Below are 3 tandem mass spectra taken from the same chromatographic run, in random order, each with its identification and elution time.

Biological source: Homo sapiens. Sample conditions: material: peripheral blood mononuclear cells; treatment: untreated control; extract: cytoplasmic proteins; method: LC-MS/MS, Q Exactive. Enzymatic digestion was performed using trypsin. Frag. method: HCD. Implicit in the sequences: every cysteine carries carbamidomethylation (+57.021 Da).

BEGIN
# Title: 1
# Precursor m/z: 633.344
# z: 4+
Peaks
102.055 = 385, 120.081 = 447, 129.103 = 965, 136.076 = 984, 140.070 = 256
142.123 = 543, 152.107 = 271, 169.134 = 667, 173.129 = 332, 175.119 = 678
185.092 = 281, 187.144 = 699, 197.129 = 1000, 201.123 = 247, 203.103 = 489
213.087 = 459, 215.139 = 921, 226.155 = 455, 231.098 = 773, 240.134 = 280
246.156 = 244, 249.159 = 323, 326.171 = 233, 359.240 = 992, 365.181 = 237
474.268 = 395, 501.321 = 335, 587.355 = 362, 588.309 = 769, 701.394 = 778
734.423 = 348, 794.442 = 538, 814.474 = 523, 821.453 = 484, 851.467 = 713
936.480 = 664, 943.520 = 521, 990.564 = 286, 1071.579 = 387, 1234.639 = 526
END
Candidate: LTELGTVDPKNKYQELINDIAR
Confidence: 0.99
Fragment matches: b2-H2O = 197.129; y3 = 359.240; immonium Y = 136.076; b2 = 215.139; y6 = 701.394; internal TE = 231.098; y5 = 588.309; y14 2+ = 851.467; a2 = 187.144; y1 = 175.119; y10 = 1234.639; y7 = 814.474; y8 = 943.520; internal TE-CO = 203.103; internal DP = 213.087; internal PK = 226.155; y4 = 474.268; y9 = 1071.579; immonium E = 102.055; internal TV-CO = 173.129; internal DP-CO = 185.092; internal TV = 201.123; y2 = 246.156; b3-H2O = 326.171
Eluted at 173.1 min

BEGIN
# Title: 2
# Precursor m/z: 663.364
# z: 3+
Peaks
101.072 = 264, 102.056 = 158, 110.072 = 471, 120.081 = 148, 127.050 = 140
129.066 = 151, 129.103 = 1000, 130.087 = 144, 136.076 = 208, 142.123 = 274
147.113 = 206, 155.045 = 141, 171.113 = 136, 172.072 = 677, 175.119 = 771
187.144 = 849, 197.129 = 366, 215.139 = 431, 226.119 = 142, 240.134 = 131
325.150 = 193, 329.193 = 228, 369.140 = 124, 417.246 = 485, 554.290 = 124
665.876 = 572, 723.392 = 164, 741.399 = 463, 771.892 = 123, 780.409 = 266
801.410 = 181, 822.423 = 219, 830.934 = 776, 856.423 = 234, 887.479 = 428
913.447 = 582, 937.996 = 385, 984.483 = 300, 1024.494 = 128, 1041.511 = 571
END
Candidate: ITITNDKGRLSKEDIER
Confidence: 0.99
Fragment matches: a2 = 187.144; y14 2+ = 830.934; y1 = 175.119; y11 2+ = 665.876; y3 = 417.246; b2 = 215.139; y15 2+ = 887.479; y16 2+ = 937.996; b2-H2O = 197.129; y13 2+ = 780.409; y14-NH3 2+ = 822.423; y12 2+ = 723.392; immonium E = 102.056; y14 3+ = 554.290; y13-NH3 2+ = 771.892
Eluted at 37.3 min

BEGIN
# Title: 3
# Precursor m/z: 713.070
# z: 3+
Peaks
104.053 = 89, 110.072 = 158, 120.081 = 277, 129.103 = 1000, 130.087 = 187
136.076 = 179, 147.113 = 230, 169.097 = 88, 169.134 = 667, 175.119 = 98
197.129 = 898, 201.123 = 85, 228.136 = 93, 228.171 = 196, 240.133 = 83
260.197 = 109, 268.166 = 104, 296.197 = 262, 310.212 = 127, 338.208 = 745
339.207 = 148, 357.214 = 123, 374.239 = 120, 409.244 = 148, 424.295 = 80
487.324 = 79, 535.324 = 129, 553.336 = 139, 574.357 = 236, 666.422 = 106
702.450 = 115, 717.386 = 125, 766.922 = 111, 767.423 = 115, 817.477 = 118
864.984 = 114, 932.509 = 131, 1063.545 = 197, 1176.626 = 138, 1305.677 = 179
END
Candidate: (-17.03)-QILAPVVKEIMDDKSLNIK
Confidence: 0.99
Fragment matches: y1-H2O = 129.103; a2 = 197.129; b3 = 338.208; internal PVV = 296.197; y5 = 574.357; y1 = 147.113; y9 = 1063.545; internal VK = 228.171; y1-NH3 = 130.087; y11 = 1305.677; b4 = 409.244; internal PVVKE = 553.336; y10 = 1176.626; y8 = 932.509; a3 = 310.212; y12 2+ = 717.386; y3-NH3 = 357.214; y3 = 374.239; y7 = 817.477; y13 2+ isotope = 767.423; y6 = 702.450; y15 2+ = 864.984; y13 2+ = 766.922; y2 = 260.197; internal PVVKEI = 666.422; internal APV = 268.166; internal LN = 228.136; immonium M = 104.053; internal AP = 169.097; internal SL = 201.123; internal PVVK = 424.295; y4 = 487.324
Eluted at 226.6 min